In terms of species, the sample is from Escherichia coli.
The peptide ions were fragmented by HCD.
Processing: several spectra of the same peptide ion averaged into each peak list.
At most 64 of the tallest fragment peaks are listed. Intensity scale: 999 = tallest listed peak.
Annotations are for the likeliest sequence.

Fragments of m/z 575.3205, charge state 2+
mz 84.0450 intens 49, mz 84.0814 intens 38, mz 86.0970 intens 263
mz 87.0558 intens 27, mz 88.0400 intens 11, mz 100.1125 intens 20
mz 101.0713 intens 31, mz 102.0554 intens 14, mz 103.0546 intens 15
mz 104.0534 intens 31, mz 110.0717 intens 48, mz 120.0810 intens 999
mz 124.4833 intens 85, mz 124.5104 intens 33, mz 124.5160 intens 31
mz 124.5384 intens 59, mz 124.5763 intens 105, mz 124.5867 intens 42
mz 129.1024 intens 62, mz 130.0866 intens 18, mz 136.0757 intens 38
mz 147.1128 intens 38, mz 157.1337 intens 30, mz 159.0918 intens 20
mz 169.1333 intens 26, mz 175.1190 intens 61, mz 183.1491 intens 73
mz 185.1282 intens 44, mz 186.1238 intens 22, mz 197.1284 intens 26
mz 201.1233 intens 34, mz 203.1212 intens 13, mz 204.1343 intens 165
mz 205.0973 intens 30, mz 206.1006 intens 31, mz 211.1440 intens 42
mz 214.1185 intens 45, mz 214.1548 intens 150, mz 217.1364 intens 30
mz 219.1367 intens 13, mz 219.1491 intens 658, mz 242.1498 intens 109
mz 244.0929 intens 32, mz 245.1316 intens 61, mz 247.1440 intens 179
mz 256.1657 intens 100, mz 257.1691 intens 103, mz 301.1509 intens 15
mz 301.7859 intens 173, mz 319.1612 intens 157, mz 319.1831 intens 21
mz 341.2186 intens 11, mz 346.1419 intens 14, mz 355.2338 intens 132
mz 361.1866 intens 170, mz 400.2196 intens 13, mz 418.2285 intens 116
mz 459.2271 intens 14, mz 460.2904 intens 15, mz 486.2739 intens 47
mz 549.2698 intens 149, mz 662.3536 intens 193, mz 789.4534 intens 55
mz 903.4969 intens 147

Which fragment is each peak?
147.1128 (y(1)), 204.1343 (y(2)), 319.1612 (y(3)), 418.2285 (y(4)), 549.2698 (y(5)), 662.3536 (y(6)), 789.4534 (y(7)), 903.4969 (y(8)), 247.1440 (b(2)), 361.1866 (b(3)), 129.1024 (y(1)-H2O), 130.0866 (y(1)-NH3), 186.1238 (y(2)-H2O), 301.1509 (y(3)-H2O), 400.2196 (y(4)-H2O), 219.1491 (a(2)), 214.1185 (internal VN), 214.1548 (internal NI(me)-CO), 217.1364 (internal LM-CO), 242.1498 (internal NI(me)), 245.1316 (internal LM), 341.2186 (internal VNI(me)), 346.1419 (internal MVD), 355.2338 (internal NI(me)L), 459.2271 (internal LMVD), 486.2739 (internal NI(me)LM), 84.0814 (imm(K-NH3)), 86.0970 (imm(L/I)), 87.0558 (imm(N)), 88.0400 (imm(D)), 104.0534 (imm(M)), 120.0810 (imm(F))

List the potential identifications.
FVNI(me)LMVDGK, probability 0.99

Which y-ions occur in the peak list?
y1, y2, y3, y4, y5, y6, y7 and y8.